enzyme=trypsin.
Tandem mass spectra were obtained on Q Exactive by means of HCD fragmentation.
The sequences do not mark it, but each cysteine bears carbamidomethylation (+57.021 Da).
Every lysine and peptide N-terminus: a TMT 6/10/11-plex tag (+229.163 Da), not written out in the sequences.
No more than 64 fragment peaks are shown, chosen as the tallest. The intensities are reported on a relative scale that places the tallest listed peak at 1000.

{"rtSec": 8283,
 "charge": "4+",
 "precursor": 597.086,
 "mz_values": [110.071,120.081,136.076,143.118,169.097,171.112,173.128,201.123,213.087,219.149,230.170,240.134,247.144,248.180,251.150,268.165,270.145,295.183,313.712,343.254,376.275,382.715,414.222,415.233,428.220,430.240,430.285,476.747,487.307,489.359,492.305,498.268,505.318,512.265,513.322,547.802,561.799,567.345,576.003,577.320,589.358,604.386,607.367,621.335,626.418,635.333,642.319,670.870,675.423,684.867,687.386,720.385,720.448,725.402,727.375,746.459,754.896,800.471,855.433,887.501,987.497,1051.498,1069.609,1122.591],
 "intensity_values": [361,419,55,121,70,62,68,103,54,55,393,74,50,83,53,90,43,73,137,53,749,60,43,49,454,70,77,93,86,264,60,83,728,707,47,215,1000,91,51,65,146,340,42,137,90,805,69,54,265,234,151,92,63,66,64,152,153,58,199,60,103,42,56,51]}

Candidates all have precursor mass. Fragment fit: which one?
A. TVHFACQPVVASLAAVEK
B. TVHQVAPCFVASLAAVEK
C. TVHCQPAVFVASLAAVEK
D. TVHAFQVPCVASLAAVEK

Which one? C, TVHCQPAVFVASLAAVEK. Count of matched b and y ions: 10 for A, 12 for B, 17 for C and 11 for D.

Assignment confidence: 90%
Annotated peaks: immonium H (110.071) | immonium F (120.081) | internal-AV-CO (143.118) | internal-PA (169.097) | internal-AV (171.112) | internal-SL-CO (173.128) | internal-SL (201.123) | internal-VF-CO (219.149) | whole tag (230.170) | internal-VF (247.144) | internal-PAV (268.165) | y1 (376.275) | internal-PAVF (415.233) | b5++ (428.220) | b2 (430.285) | b6++ (476.747) | y2-H2O (487.307) | y2 (505.318) | b7++ (512.265) | b8++ (561.799) | b3 (567.345) | y3 (604.386) | b9++ (635.333) | y4 (675.423) | b10++ (684.867) | b11++ (720.385) | b4 (727.375) | y5 (746.459) | b12-H2O++ (754.896) | b5 (855.433) | b8 (1122.591)